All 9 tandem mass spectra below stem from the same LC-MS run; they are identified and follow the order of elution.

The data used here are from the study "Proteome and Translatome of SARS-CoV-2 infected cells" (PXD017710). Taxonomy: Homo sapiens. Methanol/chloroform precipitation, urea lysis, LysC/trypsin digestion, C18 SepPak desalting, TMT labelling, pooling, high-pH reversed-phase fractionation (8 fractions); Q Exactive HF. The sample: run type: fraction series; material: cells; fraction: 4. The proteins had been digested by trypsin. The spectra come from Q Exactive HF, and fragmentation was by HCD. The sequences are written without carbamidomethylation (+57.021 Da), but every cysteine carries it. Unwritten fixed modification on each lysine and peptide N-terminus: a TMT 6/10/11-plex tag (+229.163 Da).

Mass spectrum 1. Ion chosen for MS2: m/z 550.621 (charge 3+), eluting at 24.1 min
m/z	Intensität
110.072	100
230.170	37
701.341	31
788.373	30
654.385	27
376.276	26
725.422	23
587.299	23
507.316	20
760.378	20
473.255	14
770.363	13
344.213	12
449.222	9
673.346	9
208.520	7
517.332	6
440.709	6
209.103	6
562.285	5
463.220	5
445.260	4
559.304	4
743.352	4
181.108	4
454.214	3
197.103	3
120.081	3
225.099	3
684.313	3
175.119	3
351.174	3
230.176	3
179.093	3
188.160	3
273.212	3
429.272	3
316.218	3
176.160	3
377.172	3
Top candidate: NENNSHAFMK
How sure: confident, 99%
Modifications: only the fixed ones
Elemental formula: C65[13C]8H114N18[15N]2O21S
Intensity explained: 87%
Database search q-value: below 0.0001
Source protein: Sister chromatid cohesion protein PDS5 homolog A (PDS5A, Q29RF7)
Precursor neutral mass: 1648.841 Da
Identified fragments: 110.07 is immonium H | 120.08 is immonium F | 181.11 is int(HA-CO) | 197.10 is int(SH-CO) | 209.10 is int(HA) | 225.10 is int(SH) | 230.17 is cleaved tag | 316.22 is a1 | 344.21 is b1 | 376.28 is y1 | 445.26 is a2 | 454.21 is b6-H2O^2+ | 463.22 is b6^2+ | 473.26 is b2 | 507.32 is y2 | 559.30 is a3 | 587.30 is b3 | 654.39 is y3 | 673.35 is a4 | 684.31 is b4-NH3 | 701.34 is b4 | 725.42 is y4 | 760.38 is a5 | 770.36 is b5-H2O | 788.37 is b5

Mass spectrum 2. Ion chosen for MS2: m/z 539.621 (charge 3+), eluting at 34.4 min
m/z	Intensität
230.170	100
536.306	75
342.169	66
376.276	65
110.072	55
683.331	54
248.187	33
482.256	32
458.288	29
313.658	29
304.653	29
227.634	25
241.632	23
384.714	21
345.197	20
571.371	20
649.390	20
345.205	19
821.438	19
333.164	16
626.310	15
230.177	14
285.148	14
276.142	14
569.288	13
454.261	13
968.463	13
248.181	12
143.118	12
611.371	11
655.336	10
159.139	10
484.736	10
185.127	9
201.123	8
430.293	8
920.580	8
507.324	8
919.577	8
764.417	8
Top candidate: DHSGGIGDICK
How sure: confident, 99%
Modifications: only the fixed ones
Elemental formula: C62[13C]8H115N17[15N]2O22S
Intensity explained: 74%
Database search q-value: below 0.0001
Source protein: Endoribonuclease LACTB2 (LACTB2, Q53H82)
Precursor neutral mass: 1615.841 Da
Identified fragments: 110.07 is immonium H | 230.17 is cleaved tag | 241.63 is b2^2+ | 276.14 is b3-H2O^2+ | 285.15 is b3^2+ | 304.65 is b4-H2O^2+ | 313.66 is b4^2+ | 333.16 is b5-H2O^2+ | 342.17 is b5^2+ | 345.20 is b1 | 376.28 is y1 | 454.26 is a2 | 482.26 is b2 | 484.74 is b8^2+ | 536.31 is y2 | 569.29 is b3 | 626.31 is b4 | 649.39 is y3 | 655.34 is a5 | 683.33 is b5 | 764.42 is y4 | 821.44 is y5 | 968.46 is b8

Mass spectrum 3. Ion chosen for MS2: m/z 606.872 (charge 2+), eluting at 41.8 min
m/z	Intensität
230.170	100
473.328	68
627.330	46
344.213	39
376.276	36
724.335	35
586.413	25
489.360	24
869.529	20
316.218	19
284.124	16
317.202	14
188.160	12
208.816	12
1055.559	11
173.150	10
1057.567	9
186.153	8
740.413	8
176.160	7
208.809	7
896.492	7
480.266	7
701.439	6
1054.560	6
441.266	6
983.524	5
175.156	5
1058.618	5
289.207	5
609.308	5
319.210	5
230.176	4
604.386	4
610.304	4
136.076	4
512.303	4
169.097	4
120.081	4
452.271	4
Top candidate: NPADLPK
How sure: confident, 99%
Modifications: only the fixed ones
Elemental formula: C49[13C]8H95N11[15N]2O15
Intensity explained: 65%
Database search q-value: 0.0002
Source protein: Elongation factor 2 (EEF2, P13639)
Precursor neutral mass: 1211.729 Da
Identified fragments: 169.10 is int(PA) | 230.17 is cleaved tag | 284.12 is int(PAD) | 316.22 is a1 | 344.21 is b1 | 376.28 is y1 | 441.27 is b2 | 473.33 is y2 | 512.30 is b3 | 586.41 is y3 | 610.30 is b4-NH3 | 627.33 is b4 | 701.44 is y4 | 740.41 is b5 | 869.53 is y6

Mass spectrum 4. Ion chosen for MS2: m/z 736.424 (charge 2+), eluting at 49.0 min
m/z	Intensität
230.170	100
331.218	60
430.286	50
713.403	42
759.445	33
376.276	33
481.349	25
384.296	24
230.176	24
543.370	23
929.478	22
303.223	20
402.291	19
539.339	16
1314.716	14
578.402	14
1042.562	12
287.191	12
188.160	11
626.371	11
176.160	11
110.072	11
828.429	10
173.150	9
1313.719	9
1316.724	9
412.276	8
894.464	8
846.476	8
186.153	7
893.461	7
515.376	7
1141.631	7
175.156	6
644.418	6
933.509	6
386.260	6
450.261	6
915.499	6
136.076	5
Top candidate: TVITDSSYK
How sure: confident, 99%
Modifications: only the fixed ones
Elemental formula: C60[13C]8H112N12[15N]2O21
Intensity explained: 70%
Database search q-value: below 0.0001
Source protein: UDP-glucuronosyltransferase 2A3 (UGT2A3, Q6UWM9)
Precursor neutral mass: 1470.833 Da
Identified fragments: 136.08 is immonium Y | 230.17 is cleaved tag | 303.22 is a1 | 331.22 is b1 | 376.28 is y1 | 402.29 is a2 | 412.28 is b2-H2O | 430.29 is b2 | 515.38 is a3 | 539.34 is y2 | 543.37 is b3 | 626.37 is y3 | 644.42 is b4 | 713.40 is y4 | 759.45 is b5 | 828.43 is y5 | 846.48 is b6 | 915.50 is b7-H2O | 929.48 is y6 | 933.51 is b7 | 1042.56 is y7 | 1141.63 is y8

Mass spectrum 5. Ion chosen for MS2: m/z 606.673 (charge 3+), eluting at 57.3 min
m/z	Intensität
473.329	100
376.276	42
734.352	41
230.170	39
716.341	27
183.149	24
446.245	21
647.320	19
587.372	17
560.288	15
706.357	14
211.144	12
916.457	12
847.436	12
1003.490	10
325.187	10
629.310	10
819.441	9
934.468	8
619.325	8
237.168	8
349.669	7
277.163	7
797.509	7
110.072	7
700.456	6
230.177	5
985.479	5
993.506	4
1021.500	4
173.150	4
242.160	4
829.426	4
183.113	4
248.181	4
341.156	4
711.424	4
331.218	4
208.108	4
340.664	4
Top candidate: TDNSSLSSPLNPK
How sure: confident, 99%
Modifications: only the fixed ones
Elemental formula: C72[13C]8H134N18[15N]2O27
Intensity explained: 88%
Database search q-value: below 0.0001
Source protein: Tyrosine-protein kinase BAZ1B (BAZ1B, Q9UIG0)
Precursor neutral mass: 1816.997 Da
Identified fragments: 183.15 is int(PL-CO) | 211.14 is int(PL) | 230.17 is cleaved tag | 237.17 is y2^2+ | 325.19 is int(PLN) | 331.22 is b1 | 376.28 is y1 | 446.25 is b2 | 473.33 is y2 | 560.29 is b3 | 587.37 is y3 | 619.33 is a4 | 629.31 is b4-H2O | 647.32 is b4 | 700.46 is y4 | 706.36 is a5 | 716.34 is b5-H2O | 734.35 is b5 | 797.51 is y5 | 819.44 is a6 | 829.43 is b6-H2O | 847.44 is b6 | 916.46 is b7-H2O | 934.47 is b7 | 993.51 is a8 | 1003.49 is b8-H2O | 1021.50 is b8

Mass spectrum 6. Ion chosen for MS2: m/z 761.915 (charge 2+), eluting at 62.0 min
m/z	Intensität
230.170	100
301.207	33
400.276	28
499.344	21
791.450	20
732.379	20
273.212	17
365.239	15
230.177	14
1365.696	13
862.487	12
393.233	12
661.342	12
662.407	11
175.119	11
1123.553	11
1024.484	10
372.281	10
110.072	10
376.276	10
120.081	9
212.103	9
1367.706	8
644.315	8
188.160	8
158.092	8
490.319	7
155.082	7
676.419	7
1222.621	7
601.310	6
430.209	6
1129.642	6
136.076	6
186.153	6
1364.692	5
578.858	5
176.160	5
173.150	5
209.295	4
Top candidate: AVVYEAPGFQGR
How sure: confident, 99%
Modifications: only the fixed ones
Elemental formula: C67[13C]4H108N17[15N]O19
Intensity explained: 70%
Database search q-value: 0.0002
Source protein: Beta/gamma crystallin domain-containing protein 2 (CRYBG2, Q8N1P7)
Precursor neutral mass: 1521.815 Da
Identified fragments: 120.08 is immonium F | 136.08 is immonium Y | 155.08 is int(PG) | 158.09 is y1-NH3 | 175.12 is y1 | 230.17 is cleaved tag | 273.21 is a1 | 301.21 is b1 | 372.28 is a2 | 400.28 is b2 | 430.21 is int(PGFQ) | 499.34 is b3 | 644.32 is y6-NH3 | 661.34 is y6 | 662.41 is b4 | 732.38 is y7 | 791.45 is b5 | 862.49 is b6 | 1024.48 is y9 | 1123.55 is y10 | 1222.62 is y11

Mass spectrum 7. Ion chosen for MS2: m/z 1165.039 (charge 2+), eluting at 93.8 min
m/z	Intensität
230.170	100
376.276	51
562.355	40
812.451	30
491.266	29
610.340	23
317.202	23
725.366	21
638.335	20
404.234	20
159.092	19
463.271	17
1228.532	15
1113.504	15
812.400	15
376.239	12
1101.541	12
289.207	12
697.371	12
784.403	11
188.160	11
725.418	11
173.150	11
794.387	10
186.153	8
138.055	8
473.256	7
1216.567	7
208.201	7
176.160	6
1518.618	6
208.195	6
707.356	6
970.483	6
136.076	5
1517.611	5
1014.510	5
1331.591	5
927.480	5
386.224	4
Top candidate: SSSFSSWDDSSDSYWK
How sure: confident, 99%
Modifications: only the fixed ones
Elemental formula: C98[13C]8H147N21[15N]2O36
Intensity explained: 90%
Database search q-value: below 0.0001
Source protein: ADP-ribosylation factor GTPase-activating protein 3 (ARFGAP3, Q9NP61)
Precursor neutral mass: 2328.063 Da
Identified fragments: 136.08 is immonium Y | 159.09 is immonium W | 230.17 is cleaved tag | 289.21 is a1 | 317.20 is b1 | 376.24 is a2 | 376.28 is y1 | 386.22 is b2-H2O | 404.23 is b2 | 463.27 is a3 | 473.26 is b3-H2O | 491.27 is b3 | 562.36 is y2 | 610.34 is a4 | 638.34 is b4 | 697.37 is a5 | 707.36 is b5-H2O | 725.37 is b5 | 725.42 is y3 | 784.40 is a6 | 794.39 is b6-H2O | 812.40 is b6 | 812.45 is y4 | 927.48 is y5 | 1014.51 is y6 | 1101.54 is y7 | 1113.50 is b8 | 1216.57 is y8 | 1228.53 is b9 | 1331.59 is y9 | 1517.61 is b12 | 1518.62 is b12 isotope

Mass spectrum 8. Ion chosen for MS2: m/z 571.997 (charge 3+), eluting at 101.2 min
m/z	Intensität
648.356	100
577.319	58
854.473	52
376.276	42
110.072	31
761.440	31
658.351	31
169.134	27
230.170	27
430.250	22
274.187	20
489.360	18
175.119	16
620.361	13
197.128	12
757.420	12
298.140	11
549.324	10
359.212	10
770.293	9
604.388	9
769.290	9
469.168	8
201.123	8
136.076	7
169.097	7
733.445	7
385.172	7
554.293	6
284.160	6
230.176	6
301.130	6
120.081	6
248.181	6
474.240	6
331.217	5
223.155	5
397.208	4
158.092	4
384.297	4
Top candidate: EAFAIVPVSPAEVR
How sure: confident, 99%
Modifications: only the fixed ones
Elemental formula: C76[13C]4H129N18[15N]O22
Intensity explained: 74%
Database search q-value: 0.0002
Source protein: Inositol 1,4,5-trisphosphate-gated calcium channel ITPR1 (ITPR1, Q14643)
Precursor neutral mass: 1712.969 Da
Identified fragments: 120.08 is immonium F | 158.09 is y1-NH3 | 169.10 is int(PA) | 169.13 is int(VP-CO) | 175.12 is y1 | 197.13 is int(VP) | 230.17 is cleaved tag | 274.19 is y2 | 284.16 is int(PVS) | 298.14 is int(PAE) | 331.22 is a1 | 359.21 is b1 | 385.17 is int(SPAE) | 397.21 is int(PAEV) | 430.25 is b2 | 549.32 is a3 | 554.29 is y5-NH3 | 577.32 is b3 | 620.36 is a4 | 648.36 is b4 | 658.35 is y6 | 733.45 is a5 | 757.42 is y7 | 761.44 is b5 | 854.47 is y8

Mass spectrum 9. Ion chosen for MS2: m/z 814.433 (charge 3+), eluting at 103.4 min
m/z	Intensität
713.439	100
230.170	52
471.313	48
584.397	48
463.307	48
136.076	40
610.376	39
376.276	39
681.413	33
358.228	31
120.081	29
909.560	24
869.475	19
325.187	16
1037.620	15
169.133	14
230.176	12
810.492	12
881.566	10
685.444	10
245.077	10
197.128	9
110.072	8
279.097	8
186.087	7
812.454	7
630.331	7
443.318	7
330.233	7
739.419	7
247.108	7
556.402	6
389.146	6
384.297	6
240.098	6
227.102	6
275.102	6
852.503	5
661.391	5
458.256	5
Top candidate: QLIEPVQYDEQGMAFSK
How sure: confident, 99%
Modifications: only the fixed ones
Elemental formula: C104[13C]8H175N23[15N]2O33S
Intensity explained: 90%
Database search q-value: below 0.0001
Source protein: Small ribosomal subunit protein uS9m (MRPS9, P82933)
Precursor neutral mass: 2440.277 Da
Identified fragments: 120.08 is immonium F | 136.08 is immonium Y | 169.13 is int(PV-CO) | 186.09 is int(QG) | 197.13 is int(PV) | 227.10 is int(EP) | 230.17 is cleaved tag | 245.08 is int(DE) | 279.10 is int(YD) | 325.19 is int(PVQ) | 330.23 is a1 | 358.23 is b1 | 376.28 is y1 | 443.32 is a2 | 463.31 is y2 | 471.31 is b2 | 556.40 is a3 | 584.40 is b3 | 610.38 is y3 | 681.41 is y4 | 685.44 is a4 | 713.44 is b4 | 810.49 is b5 | 812.45 is y5 | 869.48 is y6 | 881.57 is a6 | 909.56 is b6 | 1037.62 is b7